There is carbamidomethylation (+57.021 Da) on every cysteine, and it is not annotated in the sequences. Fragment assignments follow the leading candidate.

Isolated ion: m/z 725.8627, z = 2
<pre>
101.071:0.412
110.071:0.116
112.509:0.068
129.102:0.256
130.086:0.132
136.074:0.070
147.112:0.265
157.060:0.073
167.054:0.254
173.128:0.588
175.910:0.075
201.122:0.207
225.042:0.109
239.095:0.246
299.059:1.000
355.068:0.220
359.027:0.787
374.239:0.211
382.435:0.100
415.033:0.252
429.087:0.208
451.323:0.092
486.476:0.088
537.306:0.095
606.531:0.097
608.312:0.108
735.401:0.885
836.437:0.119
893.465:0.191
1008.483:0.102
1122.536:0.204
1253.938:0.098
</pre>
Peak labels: {"y(6)": 735.401, "a(2)": 173.128, "immonium Q": 101.071, "y(1)": 147.112, "y(1)-H2O": 129.102, "y(3)": 374.239, "b(2)": 201.122, "y(10)": 1122.536, "y(8)": 893.465, "y(1)-NH3": 130.086, "y(7)": 836.437, "y(9)": 1008.483, "y(4)": 537.306, "immonium Y": 136.074}
Potential peptides:
1. SLQNDGTPTYNLK 99%
Chemical formula: C62H99N17O23; Calculated monoisotopic mass: 1449.7100 Da; Precursor error: +0.6 ppm; Matched intensity: 48%; Bond coverage: 9 of 12; Observed mass: 1449.711 Da; Termini: one end was not made by the enzyme; Residues whose order the peaks leave open: S1-L2, P8-T9, N11-L12

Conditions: The sample comes from Flavobacterium johnsoniae. Sample details: strain: CJ1827 (streptomycin-resistant derivative of ATCC 17061); material: cell lysate; medium: Casitone Yeast Extract (CYE); extract: anti-GFP co-immunoprecipitation after DSSO cross-linking. The enzyme used for digestion was trypsin. What were the spectra measured on? Q Exactive Plus. Processing: isotope clusters collapsed and converted to charge 1; other peaks left as measured.